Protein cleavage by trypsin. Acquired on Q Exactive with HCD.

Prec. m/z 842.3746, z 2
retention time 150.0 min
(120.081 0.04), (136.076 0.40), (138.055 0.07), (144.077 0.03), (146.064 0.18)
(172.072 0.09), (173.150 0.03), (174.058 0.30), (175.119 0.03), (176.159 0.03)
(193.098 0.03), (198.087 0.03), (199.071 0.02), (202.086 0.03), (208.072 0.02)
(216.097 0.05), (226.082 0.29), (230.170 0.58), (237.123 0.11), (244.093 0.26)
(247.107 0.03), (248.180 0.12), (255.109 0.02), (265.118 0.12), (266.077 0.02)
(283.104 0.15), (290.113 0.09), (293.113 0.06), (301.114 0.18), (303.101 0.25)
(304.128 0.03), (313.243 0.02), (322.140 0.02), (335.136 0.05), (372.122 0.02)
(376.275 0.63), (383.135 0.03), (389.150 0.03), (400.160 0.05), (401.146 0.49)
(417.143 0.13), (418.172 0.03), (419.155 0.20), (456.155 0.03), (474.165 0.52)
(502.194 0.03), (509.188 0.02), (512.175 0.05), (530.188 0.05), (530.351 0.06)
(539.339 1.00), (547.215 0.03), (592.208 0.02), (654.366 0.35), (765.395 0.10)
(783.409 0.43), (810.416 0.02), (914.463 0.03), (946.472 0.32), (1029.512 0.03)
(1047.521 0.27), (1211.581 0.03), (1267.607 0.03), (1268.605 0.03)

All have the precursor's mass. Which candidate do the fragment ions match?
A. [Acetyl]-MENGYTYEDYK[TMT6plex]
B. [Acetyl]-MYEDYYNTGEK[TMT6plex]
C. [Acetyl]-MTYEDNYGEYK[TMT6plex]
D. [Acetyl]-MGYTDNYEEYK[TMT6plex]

Choice A ([Acetyl]-MENGYTYEDYK[TMT6plex]). Match counts for b and y ions: 11 for A, 2 for B, 3 for C and 3 for D.

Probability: 99%
Ions assigned:
mz,ion
539.339,y2
376.275,y1
230.170,cleaved tag
474.165,b4
783.409,y4
136.076,imm(Y)
654.366,y3
946.472,y5
174.058,b1
226.082,EN-H2O internal
1047.521,y6
244.093,EN internal
303.101,b2
301.114,ENG internal
146.064,a1
283.104,ENG-H2O internal
417.143,b3
265.118,YT internal
237.123,YT-CO internal
765.395,y4-H2O
172.072,NG internal
293.113,YE internal
335.136,NGY internal
216.097,EN-CO internal
456.155,b4-H2O
389.150,a3
144.077,NG-CO internal
1268.605,y8 M+1
247.107,YT-H2O internal
304.128,GYT-H2O internal
1029.512,y6-H2O
1267.607,y8
509.188,TYED internal
322.140,GYT internal